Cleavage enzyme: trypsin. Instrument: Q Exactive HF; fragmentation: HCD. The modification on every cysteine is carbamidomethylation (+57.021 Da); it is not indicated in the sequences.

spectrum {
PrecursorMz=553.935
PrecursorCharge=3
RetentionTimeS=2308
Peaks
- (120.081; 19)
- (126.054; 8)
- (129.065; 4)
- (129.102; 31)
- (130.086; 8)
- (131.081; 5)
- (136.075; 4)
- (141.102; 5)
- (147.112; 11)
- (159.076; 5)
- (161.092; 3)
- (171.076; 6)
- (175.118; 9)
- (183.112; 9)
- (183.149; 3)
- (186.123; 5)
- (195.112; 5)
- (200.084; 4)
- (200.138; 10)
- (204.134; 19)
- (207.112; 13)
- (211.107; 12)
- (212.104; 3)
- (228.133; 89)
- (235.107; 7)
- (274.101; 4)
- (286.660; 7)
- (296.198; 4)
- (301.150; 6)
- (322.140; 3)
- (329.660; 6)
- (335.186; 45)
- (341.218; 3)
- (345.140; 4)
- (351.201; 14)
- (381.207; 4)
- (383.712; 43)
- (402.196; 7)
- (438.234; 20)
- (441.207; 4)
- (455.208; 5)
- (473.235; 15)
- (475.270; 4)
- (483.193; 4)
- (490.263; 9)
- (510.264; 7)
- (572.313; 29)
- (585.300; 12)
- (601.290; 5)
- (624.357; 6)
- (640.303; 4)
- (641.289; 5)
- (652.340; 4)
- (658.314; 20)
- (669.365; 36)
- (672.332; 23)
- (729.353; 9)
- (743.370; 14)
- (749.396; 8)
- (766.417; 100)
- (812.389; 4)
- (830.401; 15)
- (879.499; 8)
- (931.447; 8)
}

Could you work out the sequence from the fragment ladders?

Neutral mass 1658.783 Da (precursor m/z 553.935, 3+).

With water plus a proton (19.018) as the starting point, the y ladder from the C-terminus reads:
y1 147.112: +128.094 = K
y2 204.134: +57.022 = G
y3 351.201: +147.067 = F
y4 438.234: +87.033 = S
y5 585.300: +147.066 = F
y6 672.332: +87.032 = S
y7 743.370: +71.038 = A
y9 931.447: +188.077 = a gap consistent with G + M, or S + T
Subtracting the last y ion from MH+: 728.34 = a stretch of undetermined residues

b series, reading in from the N-terminus, initial value a proton (1.007):
b? 402.196: +401.189 = a stretch of undetermined residues
b? 473.235: +71.039 = A
b? 601.290: +128.055 = Q
b? 658.314: +57.024 = G
b? 729.353: +71.039 = A
b? 830.401: +101.048 = T

Given the precursor mass, the b ion at 830.401 and the y ion at 743.370 break bonds that are 87.03 apart: S

Reading, N- to C-terminus: <gap 401.189>AQGATSASFSFGK (unresolved stretches are given as masses).

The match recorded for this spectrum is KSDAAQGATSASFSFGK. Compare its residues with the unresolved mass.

401.189: KSDA, 401.191 by calculation
The peptide's calculated mass is 1658.790 Da.

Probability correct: 99%
Assignments: 147.112 is y1+, 204.134 is y2+, 351.201 is y3+, 438.234 is y4+, 585.300 is y5+, 672.332 is y6+, 743.370 is y7+, 931.447 is y9+, 402.196 is b4+, 473.235 is b5+, 601.290 is b6+, 301.150 is b6++, 658.314 is b7+, 329.660 is b7++, 729.353 is b8+, 830.401 is b9+, 129.102 is y1-H2O+, 130.086 is y1-NH3+, 186.123 is y2-H2O+, 211.107 is y4-NH3++, 640.303 is b7-H2O+, 641.289 is b7-NH3+, 812.389 is b9-H2O+, 274.101 is int(SDA), 322.140 is int(SFS), 345.140 is int(SDAA), 120.081 is immonium F
Likely co-fragmented peptide: INIPPPSVNR, charge 2, m/z 553.82; its peaks: 175.118 is y1+, 228.133 is b2+, 341.218 is b3+, 572.313 is y5+, 669.365 is y6+, 766.417 is y7+, 879.499 is y8+